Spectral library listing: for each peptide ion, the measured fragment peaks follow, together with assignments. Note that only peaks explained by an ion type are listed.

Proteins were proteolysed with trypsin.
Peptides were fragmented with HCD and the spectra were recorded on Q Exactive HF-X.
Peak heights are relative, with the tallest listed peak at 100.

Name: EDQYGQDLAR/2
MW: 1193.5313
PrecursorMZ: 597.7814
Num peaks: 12
101.0726 37 imm. Q
136.0774 20 imm. Y
175.1212 20 y1
227.0691 25 b2-18
246.1593 15 y2
355.1294 50 b3-18
359.2450 21 y3
466.7383 17 y8-18^2+
474.2719 24 y4
602.3348 16 y5
659.3556 100 y6
822.4211 60 y7
Confidence in the match: 99%

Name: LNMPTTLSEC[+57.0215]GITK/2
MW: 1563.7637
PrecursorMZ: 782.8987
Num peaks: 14
104.0547 11 imm. M
129.1043 10 y1-18
147.1151 11 y1
211.1105 9 b2-17
228.1375 100 b2
248.1638 10 y2
300.1594 27 internal PTT
603.8135 29 y11^2+
669.3354 15 y12^2+
794.3828 21 y7
907.4669 13 y8
1008.5165 13 y9
1109.5616 13 y10
1206.6188 64 y11
Confidence in the match: 99%

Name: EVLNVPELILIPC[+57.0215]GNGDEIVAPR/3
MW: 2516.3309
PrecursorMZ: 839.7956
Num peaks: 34
201.1259 11 a2
227.1055 5 internal PE
227.1782 5 internal LI
228.1371 7 internal LN
229.1209 10 b2
230.0988 7 internal PC[+57.0215]-28
258.0938 14 internal PC[+57.0215]
272.1750 15 y2
340.1911 15 internal PEL
343.2127 24 y3
438.2417 4 b4-18
442.2867 9 y4
453.2771 16 internal PELI
456.2495 9 b4
537.3099 15 b5-18
538.2913 7 b5-17
566.3622 24 internal PELIL
601.2113 5 internal PC[+57.0215]GNGD
634.3015 6 y12-17^2+
642.8121 86 y12^2+
679.4481 9 internal PELILI
684.4125 11 y6
699.3530 8 y13^2+
856.4626 7 y8
877.4833 5 b8-17
894.5044 20 b8
970.5067 4 y9
990.5690 6 b9-17
1007.5900 24 b9
1027.5298 17 y10
1120.6777 12 b10
1187.5592 8 y11
1267.5935 5 y12-17
1284.6168 100 y12
Confidence in the match: 99%